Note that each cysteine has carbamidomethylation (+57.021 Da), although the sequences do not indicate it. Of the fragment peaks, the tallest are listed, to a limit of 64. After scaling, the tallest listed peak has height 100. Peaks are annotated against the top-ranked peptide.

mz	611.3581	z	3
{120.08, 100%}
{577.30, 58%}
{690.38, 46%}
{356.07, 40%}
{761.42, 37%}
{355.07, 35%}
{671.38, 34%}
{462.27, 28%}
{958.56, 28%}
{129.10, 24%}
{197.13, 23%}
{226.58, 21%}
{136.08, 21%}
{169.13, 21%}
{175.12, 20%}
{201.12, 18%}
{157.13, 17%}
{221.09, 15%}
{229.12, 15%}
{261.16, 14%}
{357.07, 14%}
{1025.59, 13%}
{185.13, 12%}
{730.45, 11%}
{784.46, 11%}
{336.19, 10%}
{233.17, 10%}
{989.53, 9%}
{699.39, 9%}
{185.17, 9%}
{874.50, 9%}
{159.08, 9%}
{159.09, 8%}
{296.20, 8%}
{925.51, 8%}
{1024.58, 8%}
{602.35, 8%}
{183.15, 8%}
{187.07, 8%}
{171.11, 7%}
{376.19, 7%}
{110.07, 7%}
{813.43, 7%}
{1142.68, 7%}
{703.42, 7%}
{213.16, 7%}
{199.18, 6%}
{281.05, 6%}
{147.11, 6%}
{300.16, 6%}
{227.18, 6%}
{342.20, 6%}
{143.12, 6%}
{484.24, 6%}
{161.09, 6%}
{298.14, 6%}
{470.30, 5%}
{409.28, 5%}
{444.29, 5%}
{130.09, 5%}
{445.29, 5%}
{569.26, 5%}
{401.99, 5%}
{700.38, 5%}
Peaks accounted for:
175.12: y1 +R
462.27: y4 +STV
577.30: y5 +D
690.38: y6 +L
761.42: y7 +A
874.50: y8 +L
989.53: y9 +D
470.30: b4
730.45: b6 +LF
958.56: b8 +LD
1142.68: b10 +LA
300.16: int DLA
342.20: int DLL
376.19: int FLD
120.08: Imm-F
Assignment: LKDLLFLDLALDSTVR, 0.99
Calculated mass: 1831.0455 Da
Error: +3.8 ppm
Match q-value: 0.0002
Precursor neutral mass: 1831.052 Da
Residues the ladder does not order: L1-L4, L5-F6, S13-V15

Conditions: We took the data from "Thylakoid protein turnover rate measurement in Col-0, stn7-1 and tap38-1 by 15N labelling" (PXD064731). The sample comes from Arabidopsis thaliana. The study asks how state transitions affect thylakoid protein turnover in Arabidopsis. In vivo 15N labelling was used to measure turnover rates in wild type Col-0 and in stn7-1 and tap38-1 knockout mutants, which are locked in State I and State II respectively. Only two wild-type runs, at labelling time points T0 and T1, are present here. Thylakoid proteins reduced (TCEP), alkylated (iodoacetamide), trypsin in-solution digest, C18 desalting; nano-LC (Ultimate 3000, PepMap C18) on Orbitrap Exploris 240 with a long acetonitrile gradient; 15N metabolic labelling for turnover. Sample conditions: strain: Col-0; genotype: wild type; treatment: 15N metabolic labelling. The peptides result from digestion with trypsin. The peptide ions were fragmented by HCD; the mass spectrometer was Orbitrap Exploris 240.